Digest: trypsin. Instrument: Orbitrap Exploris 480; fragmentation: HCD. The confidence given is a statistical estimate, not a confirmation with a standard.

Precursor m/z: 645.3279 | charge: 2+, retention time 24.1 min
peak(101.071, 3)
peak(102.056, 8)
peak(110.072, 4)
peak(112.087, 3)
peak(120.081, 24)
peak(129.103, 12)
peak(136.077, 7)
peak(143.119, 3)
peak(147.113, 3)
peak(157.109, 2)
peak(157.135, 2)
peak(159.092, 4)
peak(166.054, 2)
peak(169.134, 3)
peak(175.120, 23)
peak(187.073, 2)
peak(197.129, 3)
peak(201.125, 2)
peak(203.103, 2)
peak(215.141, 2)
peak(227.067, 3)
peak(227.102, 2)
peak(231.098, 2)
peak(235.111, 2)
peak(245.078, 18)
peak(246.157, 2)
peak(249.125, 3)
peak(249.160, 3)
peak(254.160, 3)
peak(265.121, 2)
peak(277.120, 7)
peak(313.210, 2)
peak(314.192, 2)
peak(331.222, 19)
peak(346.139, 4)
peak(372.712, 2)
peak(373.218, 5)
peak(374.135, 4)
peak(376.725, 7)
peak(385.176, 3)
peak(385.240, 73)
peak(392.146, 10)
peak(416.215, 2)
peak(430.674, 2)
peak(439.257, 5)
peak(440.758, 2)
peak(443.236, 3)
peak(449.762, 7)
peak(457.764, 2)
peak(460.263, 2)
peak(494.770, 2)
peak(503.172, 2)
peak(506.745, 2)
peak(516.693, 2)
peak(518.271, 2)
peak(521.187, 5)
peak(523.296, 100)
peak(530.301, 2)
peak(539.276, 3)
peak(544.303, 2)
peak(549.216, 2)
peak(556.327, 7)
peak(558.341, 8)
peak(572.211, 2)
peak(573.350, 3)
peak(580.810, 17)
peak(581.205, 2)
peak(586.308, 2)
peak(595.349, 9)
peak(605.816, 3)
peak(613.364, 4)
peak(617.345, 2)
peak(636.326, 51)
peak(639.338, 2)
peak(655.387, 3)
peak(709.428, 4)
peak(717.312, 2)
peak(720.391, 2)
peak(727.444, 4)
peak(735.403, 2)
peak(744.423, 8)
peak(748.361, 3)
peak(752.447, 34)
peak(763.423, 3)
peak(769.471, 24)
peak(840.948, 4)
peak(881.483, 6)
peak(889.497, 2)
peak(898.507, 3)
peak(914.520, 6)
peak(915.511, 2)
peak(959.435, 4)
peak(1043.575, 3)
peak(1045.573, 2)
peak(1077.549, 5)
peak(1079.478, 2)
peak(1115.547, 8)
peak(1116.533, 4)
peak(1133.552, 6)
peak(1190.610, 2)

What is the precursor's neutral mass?
Using (m/z − 1.00728) × 2, the mass is 1288.641 Da.

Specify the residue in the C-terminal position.
Arginine, R.

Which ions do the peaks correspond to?
175.12 y1 +R; 331.22 y2 +R; 460.26 y3 +E; 573.35 y4 +L; 769.47 y6 +PV; 385.24 y6++; 898.51 y7 +E; 449.76 y7++; 523.30 y8++ +F; 580.81 y9++ +D; 245.08 b2 +ED; 392.15 b3 +F; 521.19 b4 +E; 717.31 b6 +PV; 959.44 b8 +LE; 1115.55 b9 +R; 157.11 y1-H2O; 313.21 y2-H2O; 314.19 y2-NH3; 443.24 y3-NH3; 556.33 y4-NH3; 655.39 y5-NH3; 752.45 y6-NH3; 376.73 y6-NH3++; 881.48 y7-NH3; 440.76 y7-H2O++; 227.07 b2-H2O; 374.14 b3-H2O; 102.06 a1; 636.33 prec-H2O++; 169.13 int. PV-CO; 197.13 int. PV; 227.10 int. EP; 249.13 int. FE-CO; 277.12 int. FE; 439.26 int. EPVL; 112.09 imm(R-NH3); 120.08 imm(F)

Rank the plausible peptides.
EDFEPVLERR
Estimated probability: 90%

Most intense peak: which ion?
m/z 523.296 is identified as y8++, representing the last 8 residues (FEPVLERR), charge 2+.

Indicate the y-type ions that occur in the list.
y1, y2, y3, y4, y6, y7, y8 and y9.

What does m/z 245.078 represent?
The ion at m/z 245.078 is b2, corresponding to the first 2 residues (ED), charge 1+.